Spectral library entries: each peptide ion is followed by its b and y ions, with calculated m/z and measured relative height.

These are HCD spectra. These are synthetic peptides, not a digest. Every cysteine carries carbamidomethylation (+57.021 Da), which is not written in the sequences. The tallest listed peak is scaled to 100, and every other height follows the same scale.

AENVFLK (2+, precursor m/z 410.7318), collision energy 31
147.113	37	y1
201.087	59	b2
260.197	34	y2
310.692	1	y5 2+
315.130	14	b3
407.265	42	y3
414.198	8	b4
506.334	16	y4
561.267	4	b5
620.377	100	y5
674.351	4	b6
749.419	30	y6

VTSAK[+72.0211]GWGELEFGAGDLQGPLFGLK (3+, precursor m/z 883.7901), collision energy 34
147.113	39	y1
201.123	46	b2
288.155	11	b3
317.218	26	y3
359.193	14	b4
464.287	23	y4
674.424	29	y6
731.445	100	y7
859.504	28	y8
988.473	20	b9
1144.636	49	y11
1272.695	23	y13

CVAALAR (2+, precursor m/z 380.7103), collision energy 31
175.119	18	y1
215.642	1	y4 2+
246.156	7	y2
260.106	19	b2
300.695	1	y6 2+
331.143	6	b3
359.240	11	y3
402.181	1	b4
430.277	23	y4
501.314	100	y5
515.265	2	b5
600.383	5	y6

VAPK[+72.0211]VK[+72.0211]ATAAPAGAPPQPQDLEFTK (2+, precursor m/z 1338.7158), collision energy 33
248.160	3	y2
395.229	6	y3
468.282	19	b4
524.271	5	y4
567.350	7	b5
637.356	3	y5
767.466	13	b6
838.503	8	b7
939.551	4	b8
977.494	42	y8
1010.588	6	b9
1081.625	5	b10
1105.552	4	y9
1202.605	14	y10
1299.658	100	y11
1370.695	4	y12
1427.717	9	y13
1595.806	44	y15
1666.844	9	y16
1838.928	4	y18

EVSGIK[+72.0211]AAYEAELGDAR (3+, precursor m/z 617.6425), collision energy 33
175.119	100	y1
229.118	43	b2
246.156	71	y2
418.204	39	y4
531.289	44	y5
660.331	25	y6
731.368	25	y7

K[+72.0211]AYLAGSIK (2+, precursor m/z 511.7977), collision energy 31
147.113	49	y1
260.197	6	y2
272.160	59	b2
347.229	9	y3
382.203	14	b7 2+
435.224	52	b3
475.287	46	y5
548.308	7	b4
588.372	34	y6
619.345	3	b5
676.366	22	b6
751.435	100	y7
763.398	5	b7
822.472	75	y8

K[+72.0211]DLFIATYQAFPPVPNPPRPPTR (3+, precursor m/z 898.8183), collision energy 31
175.119	46	y1
316.150	100	b2
410.743	11	y7 2+
429.234	64	b3
470.272	18	y4
516.291	32	y9 2+
576.303	32	b4
614.352	1	y11 2+
626.373	7	y5
662.878	86	y12 2+
689.387	6	b5
723.426	4	y6
736.412	38	y13 2+
771.931	39	y14 2+
820.479	2	y7
832.440	8	b14 2+
835.960	46	y15 2+
861.472	5	b7
917.492	25	y16 2+
934.522	4	y8
968.015	33	y17 2+
1003.534	68	y18 2+
1024.535	8	b8
1060.076	24	y19 2+
1133.610	34	y20 2+
1152.594	4	b9
1161.618	1	b20 2+
1190.152	16	y21 2+
1247.666	14	y22 2+
1324.748	3	y12
1370.699	4	b11
1467.752	10	b12

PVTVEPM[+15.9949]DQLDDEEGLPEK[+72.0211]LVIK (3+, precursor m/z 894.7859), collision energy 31
147.113	19	y1
197.128	10	b2
260.197	22	y2
298.176	15	b3
359.265	6	y3
449.784	26	y7 2+
472.349	7	y4
506.326	2	y8 2+
526.287	23	b5
672.465	1	y5
778.906	3	y13 2+
801.508	6	y6
885.402	3	b8
898.561	100	y7
1011.645	3	y8
1013.461	1	b9
1068.666	13	y9
1079.035	3	y18 2+
1197.709	7	y10
1326.751	3	y11
1356.599	1	b12
1441.778	6	y12
1485.641	1	b13
1556.805	1	y13
1784.789	2	b16

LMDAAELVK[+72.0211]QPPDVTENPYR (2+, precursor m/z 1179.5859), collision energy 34
175.119	14	y1
360.159	7	b3
435.235	8	y3
549.278	12	y4
631.276	8	b6
744.360	5	b7
779.368	6	y6
878.437	16	y7
993.464	5	y8
1090.516	5	y9
1187.569	100	y10
1315.628	8	y11
1515.744	21	y12
1614.812	6	y13
1727.896	3	y14
1856.939	3	y15